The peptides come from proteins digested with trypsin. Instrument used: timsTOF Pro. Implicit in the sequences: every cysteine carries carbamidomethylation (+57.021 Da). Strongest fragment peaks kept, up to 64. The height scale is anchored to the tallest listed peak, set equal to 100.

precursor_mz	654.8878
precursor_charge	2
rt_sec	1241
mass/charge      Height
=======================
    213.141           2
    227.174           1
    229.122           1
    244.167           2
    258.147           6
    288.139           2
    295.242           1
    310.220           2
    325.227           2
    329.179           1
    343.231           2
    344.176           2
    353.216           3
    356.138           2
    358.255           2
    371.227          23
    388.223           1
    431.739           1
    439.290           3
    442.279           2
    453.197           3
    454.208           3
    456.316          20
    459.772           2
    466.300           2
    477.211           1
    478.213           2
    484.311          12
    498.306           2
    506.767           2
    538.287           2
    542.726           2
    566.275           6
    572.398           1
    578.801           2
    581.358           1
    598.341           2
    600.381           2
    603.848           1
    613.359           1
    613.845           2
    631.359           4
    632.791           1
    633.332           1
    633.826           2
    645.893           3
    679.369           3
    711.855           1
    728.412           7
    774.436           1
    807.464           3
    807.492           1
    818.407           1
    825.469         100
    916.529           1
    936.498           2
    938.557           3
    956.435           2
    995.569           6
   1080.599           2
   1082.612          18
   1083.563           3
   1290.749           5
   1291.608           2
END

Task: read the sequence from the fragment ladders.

Neutral mass 1307.761 Da (precursor m/z 654.8878, 2+).

y series read C-terminus first; origin at water plus a proton (19.018):
y(n) 631.359: +612.341 = a gap of unknown composition
y(n) 728.412: +97.053 = P
y(n) 825.469: +97.057 = P
y(n) 938.557: +113.088 = L/I
y(n) 995.569: +57.012 = G
y(n) 1082.612: +87.043 = S
Final y -> MH+: 226.16 = possibly L/I + L/I

b series from the N-terminal end, starting value H+ (1.007):
b2 227.174: +226.167 = possibly L/I + L/I
b4 371.227: +144.053 = a gap consistent with G + S
b5 484.311: +113.084 = L/I
b6 581.358: +97.047 = P
b8 807.464: +226.106 = a gap consistent with E + P
b9 936.498: +129.034 = E
Going from the last b ion to the whole peptide (MH+ minus water): 354.26 = a gap of unknown composition

b 807.464 plus y 631.359 differs from the neutral mass plus two protons by 129.05 = E

What the steps support is <gap 226.167>SGLPPEE<gap 354.26>; they leave the rest open. L = Leu or Ile.

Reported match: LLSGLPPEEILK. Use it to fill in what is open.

Gap 226.167 -> LL (226.168)
Gap 354.26 -> ILK (354.263)
The peptide's calculated mass is 1307.770 Da.

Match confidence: very high
Peak identities: 825.469 y7+, 371.227 b4+, 456.316 a5+, 1082.612 y10+, 484.311 b5+, 728.412 y6+, 566.275 int PPEEI, 995.569 y9+, 631.359 y5+, 807.464 b8+, 353.216 b4-H2O+, 453.197 int PPEE, 645.893 p-H2O++, 938.557 y8+, 936.498 b9+, 466.300 b5-H2O+, 343.231 a4+, 598.341 y11++, 613.359 y5-H2O+, 581.358 b6+, 227.174 b2+